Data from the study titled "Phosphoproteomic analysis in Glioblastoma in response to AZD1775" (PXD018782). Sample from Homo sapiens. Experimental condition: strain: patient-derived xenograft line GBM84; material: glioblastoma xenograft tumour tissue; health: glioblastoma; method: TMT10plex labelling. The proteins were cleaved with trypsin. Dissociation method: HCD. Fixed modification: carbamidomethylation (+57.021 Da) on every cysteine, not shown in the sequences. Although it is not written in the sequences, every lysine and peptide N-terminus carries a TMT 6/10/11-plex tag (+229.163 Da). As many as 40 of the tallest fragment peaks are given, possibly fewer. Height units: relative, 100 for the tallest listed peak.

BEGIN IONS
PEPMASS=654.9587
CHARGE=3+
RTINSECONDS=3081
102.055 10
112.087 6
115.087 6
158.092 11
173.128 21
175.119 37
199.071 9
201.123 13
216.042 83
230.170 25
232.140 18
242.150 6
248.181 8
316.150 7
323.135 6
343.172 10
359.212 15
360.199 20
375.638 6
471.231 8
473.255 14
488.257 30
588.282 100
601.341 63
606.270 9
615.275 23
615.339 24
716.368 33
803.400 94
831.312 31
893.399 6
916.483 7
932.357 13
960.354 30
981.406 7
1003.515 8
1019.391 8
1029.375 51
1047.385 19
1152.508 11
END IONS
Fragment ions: 102.055 [imm(E)], 112.087 [imm(R-NH3)], 158.092 [y1-NH3], 173.128 [int(SI-CO)], 175.119 [y1], 201.123 [int(SI)], 216.042 [imm(Y(ph))], 230.170 [intact tag], 232.140 [y2], 242.150 [int(LQ)], 316.150 [int(ISD)], 343.172 [y3-NH3], 359.212 [b1], 360.199 [y3], 471.231 [y4-NH3], 473.255 [b2], 488.257 [y4], 588.282 [b3], 601.341 [y5], 716.368 [y6], 803.400 [y7], 831.312 [b4], 916.483 [y8], 932.357 [a5], 960.354 [b5], 1003.515 [y9], 1019.391 [a6], 1029.375 [b6-H2O], 1047.385 [b6]
Match: ENDY[Phospho]ESISDLQQGR, high
Modifications: phosphorylation on Y4; Calculated mass: 1961.8571 Da; Share of listed intensity explained: 87%; Bonds covered: 13 of 13; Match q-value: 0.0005; Source protein: Phosphoprotein associated with glycosphingolipid-enriched microdomains 1 (PAG1, Q9NWQ8); Species: Homo sapiens; Precursor neutral mass: 1961.854 Da